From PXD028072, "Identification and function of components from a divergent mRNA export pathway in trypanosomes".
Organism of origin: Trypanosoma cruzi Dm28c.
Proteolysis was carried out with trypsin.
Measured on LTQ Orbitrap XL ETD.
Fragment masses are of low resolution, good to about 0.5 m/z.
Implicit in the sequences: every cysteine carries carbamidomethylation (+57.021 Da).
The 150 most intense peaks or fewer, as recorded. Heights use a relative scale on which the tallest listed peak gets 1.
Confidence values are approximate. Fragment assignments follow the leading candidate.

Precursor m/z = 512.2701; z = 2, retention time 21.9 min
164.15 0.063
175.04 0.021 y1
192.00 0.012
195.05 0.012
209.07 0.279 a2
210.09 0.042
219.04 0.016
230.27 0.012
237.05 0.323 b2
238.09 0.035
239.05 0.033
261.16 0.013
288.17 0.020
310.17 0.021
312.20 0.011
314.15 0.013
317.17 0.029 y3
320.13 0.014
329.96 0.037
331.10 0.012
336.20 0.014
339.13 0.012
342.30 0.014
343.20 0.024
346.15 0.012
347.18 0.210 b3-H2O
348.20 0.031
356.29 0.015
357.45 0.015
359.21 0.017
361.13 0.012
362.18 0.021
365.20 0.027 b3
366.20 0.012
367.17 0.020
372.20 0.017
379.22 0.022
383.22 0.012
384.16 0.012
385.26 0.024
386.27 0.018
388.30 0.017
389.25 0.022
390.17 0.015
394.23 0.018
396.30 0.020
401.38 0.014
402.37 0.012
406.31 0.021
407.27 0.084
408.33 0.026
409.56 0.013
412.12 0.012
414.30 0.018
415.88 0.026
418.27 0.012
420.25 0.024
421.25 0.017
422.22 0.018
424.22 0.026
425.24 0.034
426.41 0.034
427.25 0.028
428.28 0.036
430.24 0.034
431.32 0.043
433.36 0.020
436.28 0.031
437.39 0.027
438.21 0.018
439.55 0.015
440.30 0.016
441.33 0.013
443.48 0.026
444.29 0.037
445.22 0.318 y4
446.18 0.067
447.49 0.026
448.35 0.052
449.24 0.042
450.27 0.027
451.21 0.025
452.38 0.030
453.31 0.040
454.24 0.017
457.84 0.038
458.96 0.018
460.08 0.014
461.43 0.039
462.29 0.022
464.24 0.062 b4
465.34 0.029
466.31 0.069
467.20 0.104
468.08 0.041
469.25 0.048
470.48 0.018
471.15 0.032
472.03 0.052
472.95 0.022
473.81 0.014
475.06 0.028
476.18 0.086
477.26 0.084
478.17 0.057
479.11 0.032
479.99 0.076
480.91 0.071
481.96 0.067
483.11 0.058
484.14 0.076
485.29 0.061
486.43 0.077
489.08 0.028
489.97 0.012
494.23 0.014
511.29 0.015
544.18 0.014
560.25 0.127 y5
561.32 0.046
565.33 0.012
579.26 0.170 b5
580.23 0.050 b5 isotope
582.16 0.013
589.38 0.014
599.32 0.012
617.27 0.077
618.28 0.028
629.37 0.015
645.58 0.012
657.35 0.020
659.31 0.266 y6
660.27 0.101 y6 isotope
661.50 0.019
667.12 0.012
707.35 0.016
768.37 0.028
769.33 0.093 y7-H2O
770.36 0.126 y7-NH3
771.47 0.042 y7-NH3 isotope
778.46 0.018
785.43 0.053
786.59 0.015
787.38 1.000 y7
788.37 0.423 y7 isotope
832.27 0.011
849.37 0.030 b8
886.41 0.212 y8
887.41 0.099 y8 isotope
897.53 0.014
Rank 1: HVQVDQAAR
Reliability: almost certain
Also possible: none found
Theoretical neutral mass: 1022.5257 Da
Precursor error: -0.1 ppm